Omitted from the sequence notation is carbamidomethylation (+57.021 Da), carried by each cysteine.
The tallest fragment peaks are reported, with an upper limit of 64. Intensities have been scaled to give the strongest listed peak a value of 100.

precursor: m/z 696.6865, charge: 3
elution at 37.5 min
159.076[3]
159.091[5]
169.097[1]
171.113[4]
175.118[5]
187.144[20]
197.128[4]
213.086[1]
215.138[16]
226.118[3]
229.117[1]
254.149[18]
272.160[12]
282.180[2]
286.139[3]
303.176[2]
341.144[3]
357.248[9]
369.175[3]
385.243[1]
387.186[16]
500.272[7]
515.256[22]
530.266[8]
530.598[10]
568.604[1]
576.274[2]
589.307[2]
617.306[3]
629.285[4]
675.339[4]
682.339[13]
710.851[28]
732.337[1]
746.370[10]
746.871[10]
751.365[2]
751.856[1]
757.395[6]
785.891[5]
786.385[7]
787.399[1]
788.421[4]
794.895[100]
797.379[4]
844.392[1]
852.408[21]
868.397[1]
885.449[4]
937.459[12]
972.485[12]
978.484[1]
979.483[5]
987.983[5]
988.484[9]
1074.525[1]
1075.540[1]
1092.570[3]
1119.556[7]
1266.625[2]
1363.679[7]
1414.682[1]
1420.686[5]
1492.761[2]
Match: ITGLDPAGPFFSQNKPNER
How sure: 99%
Calculated monoisotopic mass: 2087.0436 Da; Precursor error: -2.8 ppm; Explained intensity: 87%; Bonds covered: 15 of 18; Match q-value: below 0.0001; Protein match: Lipase domain-containing protein (NEZAVI_LOCUS15157, A0A9P0MX30)
Peak annotations:
mz,ion
175.118,y1
515.256,y4
757.395,y6
885.449,y7
972.485,y8
1119.556,y9
1266.625,y10
1363.679,y11
682.339,y11^2
1420.686,y12
710.851,y12^2
746.370,y13^2
794.895,y14^2
852.408,y15^2
937.459,y17^2
987.983,y18^2
215.138,b2
272.160,b3
385.243,b4
500.272,b5
787.399,b15^2
785.891,y14-18^2
786.385,y14-17^2
979.483,y18-17^2
197.128,b2-18
254.149,b3-18
187.144,a2
357.248,a4
159.076,internal-TG
169.097,internal-PA
171.113,internal-GL
213.086,internal-DP
226.118,internal-PAG
229.117,internal-LD
286.139,internal-GLD
341.144,internal-PNE
387.186,internal-TGLD
617.306,internal-PAGPFF
746.871,y13^2 13C
988.484,y18^2 13C

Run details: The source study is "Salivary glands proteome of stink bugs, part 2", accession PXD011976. Sample from Nezara viridula. Recorded for this sample: material: salivary glands; sex and stage: mature female; extract: soluble protein extract, trypsin digest. Digested with trypsin. Spectrometer: Q Exactive Plus.